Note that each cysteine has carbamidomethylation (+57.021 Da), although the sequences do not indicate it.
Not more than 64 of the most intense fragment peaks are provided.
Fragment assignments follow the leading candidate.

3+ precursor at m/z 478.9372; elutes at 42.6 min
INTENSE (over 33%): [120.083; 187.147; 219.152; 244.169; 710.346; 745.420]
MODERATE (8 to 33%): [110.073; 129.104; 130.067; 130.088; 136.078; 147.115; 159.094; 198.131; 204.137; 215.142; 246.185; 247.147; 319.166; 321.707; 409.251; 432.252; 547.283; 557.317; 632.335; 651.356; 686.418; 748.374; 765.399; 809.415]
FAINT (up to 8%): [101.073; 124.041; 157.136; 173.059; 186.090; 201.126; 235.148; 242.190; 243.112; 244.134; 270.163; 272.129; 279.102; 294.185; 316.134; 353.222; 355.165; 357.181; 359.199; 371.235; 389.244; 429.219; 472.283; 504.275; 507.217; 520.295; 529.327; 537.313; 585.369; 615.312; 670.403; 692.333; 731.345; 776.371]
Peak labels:
  129.10 y1-H2O
  147.12 y1
  557.32 b4
  136.08 immonium Y
  765.40 y6
  130.09 y1-NH3
  246.19 y2
  651.36 y5
  748.37 y6-NH3
  409.25 y3
  159.09 immonium W
  371.24 b3
  670.40 b5
  101.07 immonium Q
  537.31 y4
  242.19 b2
  353.22 b3-H2O
Likeliest peptide: KLEWINNQYVK
Probability: 99%
Molecular formula: C67H103N17O18 | Calculated monoisotopic mass: 1433.7667 Da | Error: +16.1 ppm | Explained intensity: 23% | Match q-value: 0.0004 | Measured neutral mass: 1433.790 Da
Further peaks fit a co-eluting peptide: FVYDLDGK, charge 2, m/z 478.75; its peaks: y2 204.14, b2 247.15, y3 319.17, y4 432.25, y5 547.28, y6 710.35, y7 809.42

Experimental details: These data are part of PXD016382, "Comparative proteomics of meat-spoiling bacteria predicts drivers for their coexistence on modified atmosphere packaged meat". Recorded for this sample: material: bacterial cells; medium: meat simulation medium; time: exponential growth phase. Cleaved with trypsin. Fragmentation by HCD; spectra measured on Q Exactive HF-X.